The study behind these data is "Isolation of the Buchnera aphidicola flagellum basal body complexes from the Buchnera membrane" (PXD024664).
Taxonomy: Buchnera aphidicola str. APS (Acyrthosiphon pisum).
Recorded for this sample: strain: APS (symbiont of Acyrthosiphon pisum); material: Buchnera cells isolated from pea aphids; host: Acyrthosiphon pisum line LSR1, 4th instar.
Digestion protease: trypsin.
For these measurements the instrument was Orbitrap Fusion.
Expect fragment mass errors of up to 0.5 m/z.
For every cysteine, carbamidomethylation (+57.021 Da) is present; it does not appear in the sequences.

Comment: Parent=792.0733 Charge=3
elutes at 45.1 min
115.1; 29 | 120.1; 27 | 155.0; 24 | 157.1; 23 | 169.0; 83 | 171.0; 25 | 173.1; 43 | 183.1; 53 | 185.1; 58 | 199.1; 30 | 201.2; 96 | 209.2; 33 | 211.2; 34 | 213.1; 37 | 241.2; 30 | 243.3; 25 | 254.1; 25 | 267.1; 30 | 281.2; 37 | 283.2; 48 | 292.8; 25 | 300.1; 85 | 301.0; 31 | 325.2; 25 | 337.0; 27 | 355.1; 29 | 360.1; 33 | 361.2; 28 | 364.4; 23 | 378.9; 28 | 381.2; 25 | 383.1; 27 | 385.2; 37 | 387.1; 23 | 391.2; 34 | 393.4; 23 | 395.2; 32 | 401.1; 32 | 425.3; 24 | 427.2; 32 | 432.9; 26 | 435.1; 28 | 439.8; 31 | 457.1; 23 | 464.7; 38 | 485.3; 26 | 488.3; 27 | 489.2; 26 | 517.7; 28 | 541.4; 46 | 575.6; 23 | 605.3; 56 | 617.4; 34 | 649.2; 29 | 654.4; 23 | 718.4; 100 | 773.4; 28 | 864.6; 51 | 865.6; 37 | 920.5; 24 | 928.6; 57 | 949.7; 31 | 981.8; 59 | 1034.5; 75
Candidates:
  EAVLPFDKFQGVDPILGPEM(+15.99)R (prob. 90%)
Mods: oxidation on M20 | Elemental formula: C108H168N26O32S | Calculated mass: 2373.2039 Da | Precursor error: -2.4 ppm | Cleavages seen: 6 of 20 | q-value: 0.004 | Protein match: Carbamoyl phosphate synthase large chain (carB, P57244) | Residues: 892-912 | Order taken from the database: E1-A2, P5-D13, P14-I15, G17-R21
Explained peaks: immonium F 120.1; y1-H2O 157.1; a2 173.1; b2 201.2; b3 300.1; b4-H2O 395.2; y5 605.3; y6 718.4; y8 928.6; y17^2 981.8